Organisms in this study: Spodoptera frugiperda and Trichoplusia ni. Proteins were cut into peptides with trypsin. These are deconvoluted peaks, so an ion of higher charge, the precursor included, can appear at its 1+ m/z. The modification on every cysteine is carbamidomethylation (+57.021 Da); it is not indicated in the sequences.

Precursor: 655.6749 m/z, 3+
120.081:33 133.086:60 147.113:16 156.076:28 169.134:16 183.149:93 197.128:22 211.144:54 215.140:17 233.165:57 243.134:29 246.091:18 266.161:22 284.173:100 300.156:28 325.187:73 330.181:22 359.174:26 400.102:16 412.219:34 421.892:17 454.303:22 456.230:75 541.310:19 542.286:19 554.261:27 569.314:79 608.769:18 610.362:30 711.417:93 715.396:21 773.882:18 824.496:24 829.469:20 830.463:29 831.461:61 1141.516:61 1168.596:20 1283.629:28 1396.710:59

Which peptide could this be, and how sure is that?
PLNMILDDGGDLTNLVHK
Match probability: 99%
Other contenders: none

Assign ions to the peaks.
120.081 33 none
133.086 60 none
147.113 16 y1
156.076 28 none
169.134 16 none
183.149 93 a2
197.128 22 internal LT-H2O
211.144 54 b2
215.140 17 internal LT
233.165 57 none
243.134 29 none
246.091 18 internal NM
266.161 22 y2-H2O
284.173 100 y2
300.156 28 none
325.187 73 b3
330.181 22 none
359.174 26 internal LNM
400.102 16 none
412.219 34 none
421.892 17 none
454.303 22 none
456.230 75 b4
541.310 19 none
542.286 19 none
554.261 27 none
569.314 79 b5
608.769 18 none
610.362 30 y5
711.417 93 y6
715.396 21 none
773.882 18 none
824.496 24 y7
829.469 20 none
830.463 29 none
831.461 61 none
1141.516 61 b11
1168.596 20 y11
1283.629 28 y12
1396.710 59 y13